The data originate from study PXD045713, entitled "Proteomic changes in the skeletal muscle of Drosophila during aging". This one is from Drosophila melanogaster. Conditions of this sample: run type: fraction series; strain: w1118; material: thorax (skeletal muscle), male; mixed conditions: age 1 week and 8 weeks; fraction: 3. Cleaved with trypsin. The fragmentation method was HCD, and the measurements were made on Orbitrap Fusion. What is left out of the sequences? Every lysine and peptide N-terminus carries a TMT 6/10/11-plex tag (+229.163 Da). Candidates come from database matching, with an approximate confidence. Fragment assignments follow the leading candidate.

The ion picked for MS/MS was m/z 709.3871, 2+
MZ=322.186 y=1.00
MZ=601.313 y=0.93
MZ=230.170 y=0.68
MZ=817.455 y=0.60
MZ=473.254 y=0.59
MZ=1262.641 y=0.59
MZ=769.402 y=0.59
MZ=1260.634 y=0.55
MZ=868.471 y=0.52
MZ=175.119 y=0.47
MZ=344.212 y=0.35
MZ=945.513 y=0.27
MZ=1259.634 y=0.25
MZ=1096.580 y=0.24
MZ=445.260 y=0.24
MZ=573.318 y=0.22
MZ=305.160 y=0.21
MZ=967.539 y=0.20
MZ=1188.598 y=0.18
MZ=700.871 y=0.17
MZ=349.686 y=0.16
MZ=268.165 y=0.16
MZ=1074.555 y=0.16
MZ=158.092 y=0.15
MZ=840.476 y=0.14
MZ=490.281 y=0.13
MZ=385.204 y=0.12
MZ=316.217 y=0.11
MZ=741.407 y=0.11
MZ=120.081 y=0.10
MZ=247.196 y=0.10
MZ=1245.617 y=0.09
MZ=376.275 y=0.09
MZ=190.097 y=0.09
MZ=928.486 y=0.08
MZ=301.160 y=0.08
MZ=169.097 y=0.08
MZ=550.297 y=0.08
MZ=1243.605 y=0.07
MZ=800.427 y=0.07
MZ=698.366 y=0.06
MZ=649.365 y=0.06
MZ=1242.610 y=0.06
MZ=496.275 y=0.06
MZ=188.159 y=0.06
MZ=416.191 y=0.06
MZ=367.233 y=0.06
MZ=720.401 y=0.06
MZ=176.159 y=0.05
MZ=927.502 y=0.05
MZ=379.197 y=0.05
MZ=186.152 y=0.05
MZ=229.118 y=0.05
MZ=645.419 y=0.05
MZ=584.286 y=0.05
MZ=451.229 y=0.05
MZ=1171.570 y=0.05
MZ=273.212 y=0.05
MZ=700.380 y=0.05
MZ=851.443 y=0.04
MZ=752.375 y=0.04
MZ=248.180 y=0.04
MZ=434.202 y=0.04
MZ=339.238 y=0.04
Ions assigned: 175.119 -> y(1) +R, 322.186 -> y(2) +F, 451.229 -> y(3) +E, 550.297 -> y(4) +V, 649.365 -> y(5) +V, 720.401 -> y(6) +A, 817.455 -> y(7) +P, 945.513 -> y(8) +Q, 1074.555 -> y(9) +E, 344.212 -> b(1) +N, 473.254 -> b(2) +E, 601.313 -> b(3) +Q, 698.366 -> b(4) +P, 769.402 -> b(5) +A, 868.471 -> b(6) +V, 967.539 -> b(7) +V, 1096.580 -> b(8) +E, 158.092 -> y(1)-NH3, 305.160 -> y(2)-NH3, 434.202 -> y(3)-NH3, 800.427 -> y(7)-NH3, 927.502 -> y(8)-H2O, 928.486 -> y(8)-NH3, 584.286 -> b(3)-NH3, 752.375 -> b(5)-NH3, 851.443 -> b(6)-NH3, 316.217 -> a(1), 445.260 -> a(2), 573.318 -> a(3), 741.407 -> a(5), 840.476 -> a(6), 700.380 -> parent-H2O(2+), 700.871 -> parent-NH3(2+), 169.097 -> int PA, 229.118 -> int VE, 268.165 -> int PAV, 367.233 -> int PAVV, 496.275 -> int PAVVE, 120.081 -> imm F, 230.170 -> cleaved tag
Sequence: NEQPAVVEFR - 0.99
Calculated mass: 1416.7564 Da | Mass error: +2.3 ppm | Matched intensity: 75% | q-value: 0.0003 | From protein: Large ribosomal subunit protein eL13 (RpL13, P41126) | Protein positions: 158-167 | Residues whose order the peaks leave open: none